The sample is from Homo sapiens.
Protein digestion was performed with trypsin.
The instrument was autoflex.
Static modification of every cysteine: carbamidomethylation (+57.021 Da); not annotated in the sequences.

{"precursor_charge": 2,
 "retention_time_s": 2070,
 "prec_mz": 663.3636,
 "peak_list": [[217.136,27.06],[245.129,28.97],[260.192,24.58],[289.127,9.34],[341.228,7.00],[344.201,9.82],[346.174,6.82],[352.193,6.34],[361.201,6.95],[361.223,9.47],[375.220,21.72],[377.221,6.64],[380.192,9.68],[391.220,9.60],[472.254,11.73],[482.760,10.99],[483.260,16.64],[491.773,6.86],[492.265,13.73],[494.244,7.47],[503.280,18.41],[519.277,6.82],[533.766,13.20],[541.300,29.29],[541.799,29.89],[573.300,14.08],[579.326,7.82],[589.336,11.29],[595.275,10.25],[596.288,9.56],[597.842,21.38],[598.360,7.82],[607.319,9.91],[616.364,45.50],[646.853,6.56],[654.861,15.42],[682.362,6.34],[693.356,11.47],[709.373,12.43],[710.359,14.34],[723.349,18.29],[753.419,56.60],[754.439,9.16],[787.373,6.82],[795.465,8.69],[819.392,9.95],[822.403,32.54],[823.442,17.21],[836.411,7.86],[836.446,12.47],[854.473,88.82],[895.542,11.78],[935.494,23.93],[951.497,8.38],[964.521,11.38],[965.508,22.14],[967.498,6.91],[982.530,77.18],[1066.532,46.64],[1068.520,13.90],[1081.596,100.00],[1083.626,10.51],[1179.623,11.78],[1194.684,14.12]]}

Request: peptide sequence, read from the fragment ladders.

The precursor ion at m/z 663.3636 carries charge 2+, so its neutral mass is 1324.713 Da.

y series, C-terminal end first, starting from the mass of water plus a proton (19.018):
y2 260.192: +241.174 = a gap (could be K + L/I, in either order)
y3 375.220: +115.028 = D
y4 503.280: +128.060 = Q
y5 616.364: +113.084 = L/I
y6 753.419: +137.055 = H
y7 854.473: +101.054 = T
y8 982.530: +128.057 = Q
y9 1081.596: +99.066 = V
y10 1194.684: +113.088 = L/I
Gap between the last y ion and the whole peptide (MH+): 131.04 = M

b series, reading in from the N-terminus, initial value a proton (1.007):
b2 245.129: +244.122 = a gap (could be F + P, or L/I + M, in either order)
b3 344.201: +99.072 = V
b4 472.254: +128.053 = Q
b5 573.300: +101.046 = T
b6 710.359: +137.059 = H
b7 823.442: +113.083 = L/I
b8 951.497: +128.055 = Q
b9 1066.532: +115.035 = D
b10 1179.623: +113.091 = L/I
From: last b ion; to: whole peptide (MH+ - H2O); difference: 128.09 = K

Matched to MLVQTHLQDLK, 1324.717 Da calc. The ladders do not distinguish L from I.

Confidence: 99%
Peaks accounted for:
260.19,y2+
375.22,y3+
503.28,y4+
616.36,y5+
753.42,y6+
377.22,y6++
854.47,y7+
982.53,y8+
491.77,y8++
1081.60,y9+
541.30,y9++
1194.68,y10+
597.84,y10++
245.13,b2+
344.20,b3+
472.25,b4+
573.30,b5+
710.36,b6+
823.44,b7+
951.50,b8+
1066.53,b9+
533.77,b9++
1179.62,b10+
598.36,y5-H2O+
836.45,y7-H2O+
964.52,y8-H2O+
965.51,y8-NH3+
482.76,y8-H2O++
483.26,y8-NH3++
589.34,y10-NH3++
217.14,a2+
682.36,a6+
654.86,precursor-NH3++
352.19,int(THL)
541.80,y9++ isotope